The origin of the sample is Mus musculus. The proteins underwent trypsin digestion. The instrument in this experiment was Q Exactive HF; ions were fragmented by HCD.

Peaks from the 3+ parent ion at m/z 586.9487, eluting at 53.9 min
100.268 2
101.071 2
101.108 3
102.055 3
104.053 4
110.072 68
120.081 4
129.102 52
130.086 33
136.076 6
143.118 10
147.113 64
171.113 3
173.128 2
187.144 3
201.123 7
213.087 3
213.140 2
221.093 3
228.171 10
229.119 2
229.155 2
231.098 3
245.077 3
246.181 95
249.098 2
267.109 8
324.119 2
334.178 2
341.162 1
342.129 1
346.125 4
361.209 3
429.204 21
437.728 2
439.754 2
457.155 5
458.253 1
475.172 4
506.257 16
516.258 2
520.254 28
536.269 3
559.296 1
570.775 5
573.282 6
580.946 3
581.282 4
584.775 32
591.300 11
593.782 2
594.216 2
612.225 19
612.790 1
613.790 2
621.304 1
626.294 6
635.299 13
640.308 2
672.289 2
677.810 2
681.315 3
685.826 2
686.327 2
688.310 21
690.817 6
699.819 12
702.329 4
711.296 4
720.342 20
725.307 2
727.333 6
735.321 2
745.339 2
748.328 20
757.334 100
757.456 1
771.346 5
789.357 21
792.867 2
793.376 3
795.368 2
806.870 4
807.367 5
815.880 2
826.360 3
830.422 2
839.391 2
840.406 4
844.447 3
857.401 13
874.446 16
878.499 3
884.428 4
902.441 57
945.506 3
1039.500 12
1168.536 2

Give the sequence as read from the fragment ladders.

The neutral mass calculated from the precursor m/z 586.9487 and charge 3+ is 1757.824 Da.

y series, C-terminal residue first, counted from water plus a proton (19.018):
y1 147.113: +128.095 = K
y2 246.181: +99.068 = V
y3 361.209: +115.028 = D
y5 591.300: +230.091 = possibly E + T, or M + V
y6 720.342: +129.042 = E
y7 857.401: +137.059 = H
Subtract the last y ion from the whole peptide (MH+): 901.43 = a gap that this step does not resolve

b series, read from the N-terminus, beginning at a proton (1.007):
b2 171.113: +170.106 = possibly A + V, or G + L/I
b4 458.253: +287.140 = possibly M + R, or T + W
b5 573.282: +115.029 = D
b6 688.310: +115.028 = D
b7 789.357: +101.047 = T
b8 902.441: +113.084 = L/I
b9 1039.500: +137.059 = H
b10 1168.536: +129.036 = E

These steps get as far as <gap 170.106><gap 287.140>DDTLHE<gap 230.091>DVK, leaving the gaps open. I and L are not distinguished.

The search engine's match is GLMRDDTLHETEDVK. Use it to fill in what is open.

GL accounts for the 170.106 gap (calc. 170.106).
MR accounts for the 287.140 gap (calc. 287.142).
TE accounts for the 230.091 gap (calc. 230.090).
Its calculated mass is 1757.825 Da, and the precursor gives 1757.824.

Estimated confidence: 0.99
Ion assignments: 757.334 b13++; 246.181 y2; 110.072 imm. H; 147.113 y1; 902.441 b8; 129.102 y1-H2O; 130.086 y1-NH3; 584.775 b10++; 520.254 b9++; 789.357 b7; 688.310 b6; 429.204 y7++; 720.342 y6; 748.328 b13-H2O++; 874.446 a8; 857.401 y7; 635.299 b11++; 699.819 b12++; 1039.500 b9; 591.300 y5; 228.171 y2-H2O; 143.118 a2; 267.109 internal-HE; 573.282 b5; 626.294 b11-H2O++; 690.817 b12-H2O++; 771.346 b7-H2O; 807.367 b14++ 13C; 702.329 y6-H2O; 806.870 b14++; 346.125 internal-TED; 581.282 parent-H2O+++ 13C; 104.053 imm. M; 475.172 internal-ETED; 884.428 b8-H2O; 231.098 internal-ET; 102.055 imm. E; 171.113 b2; 536.269 y9++; 361.209 y3; 580.946 parent-H2O+++; 101.108 imm. K; 245.077 internal-ED; 213.087 internal-ET-H2O; 1168.536 b10; 249.098 internal-HE-H2O; 229.155 y2-NH3; 593.782 y10++; 516.258 internal-LMRD; 839.391 y7-H2O; 458.253 b4